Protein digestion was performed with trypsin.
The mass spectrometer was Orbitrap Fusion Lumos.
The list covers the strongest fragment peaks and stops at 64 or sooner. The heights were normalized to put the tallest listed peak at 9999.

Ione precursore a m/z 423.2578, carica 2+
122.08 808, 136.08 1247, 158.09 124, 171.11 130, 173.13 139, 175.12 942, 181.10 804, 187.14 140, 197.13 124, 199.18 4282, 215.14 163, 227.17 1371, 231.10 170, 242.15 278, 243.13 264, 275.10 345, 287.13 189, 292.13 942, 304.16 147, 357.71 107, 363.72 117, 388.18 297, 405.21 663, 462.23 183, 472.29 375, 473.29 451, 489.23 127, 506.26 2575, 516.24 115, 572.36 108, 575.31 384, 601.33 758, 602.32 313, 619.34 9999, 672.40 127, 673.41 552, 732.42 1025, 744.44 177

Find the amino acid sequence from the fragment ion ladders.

At charge 2+, a precursor m/z of 423.2578 gives a neutral mass of 844.501 Da.

Series: y; read from: C-terminus; start: water plus a proton (19.018):
y1 175.12: +156.10 = R
y2 304.16: +129.04 = E
y3 405.21: +101.05 = T
y4 506.26: +101.05 = T
y5 619.34: +113.08 = L/I
y6 732.42: +113.08 = L/I
Delta mass, final y ion to intact peptide (MH+): 113.09 = L/I

The peptide comes out as LILTTER, calculated mass 844.502 Da. These steps cannot tell L from I.

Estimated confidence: 99%
Explained peaks:
175.12	y1
304.16	y2
405.21	y3
506.26	y4
619.34	y5
732.42	y6
227.17	b2
158.09	y1-NH3
287.13	y2-NH3
388.18	y3-NH3
489.23	y4-NH3
601.33	y5-H2O
602.32	y5-NH3
357.71	y6-H2O++
199.18	a2
187.14	LT-CO internal
197.13	LT-H2O internal
215.14	LT internal
231.10	TE internal